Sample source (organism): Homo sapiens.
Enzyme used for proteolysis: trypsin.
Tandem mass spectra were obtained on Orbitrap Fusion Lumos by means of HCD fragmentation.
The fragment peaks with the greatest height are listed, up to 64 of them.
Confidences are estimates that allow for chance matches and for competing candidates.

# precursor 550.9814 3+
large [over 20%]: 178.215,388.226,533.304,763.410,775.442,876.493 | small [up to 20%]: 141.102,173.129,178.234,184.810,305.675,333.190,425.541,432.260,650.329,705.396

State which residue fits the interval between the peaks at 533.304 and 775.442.
gap=242.138; residue=lysine (K) with a diglycine remnant of ubiquitin; residue mass=242.138

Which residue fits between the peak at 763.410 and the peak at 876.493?
Between the peaks lies a gap of 113.083, matching leucine or isoleucine (L/I), for which the residue mass is 113.084.

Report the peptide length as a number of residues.
Length: 14 residues.

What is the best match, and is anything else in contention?
LQHAAELIK(+114.04)TVASR
Chance of being right: 99%

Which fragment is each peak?
333.190 = y3, 432.260 = y4, 533.304 = y5, 775.442 = y6, 388.226 = y6++, 705.396 = y12++, 650.329 = b6, 763.410 = b7, 876.493 = b8

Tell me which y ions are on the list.
y3, y4, y5, y6 and y12.

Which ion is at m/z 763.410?
That's b7 at m/z 763.410, in other words the first 7 residues (LQHAAEL), charge 1+.

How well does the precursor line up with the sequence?
Theoretical m/z = 550.9810, thus error = +0.6 ppm.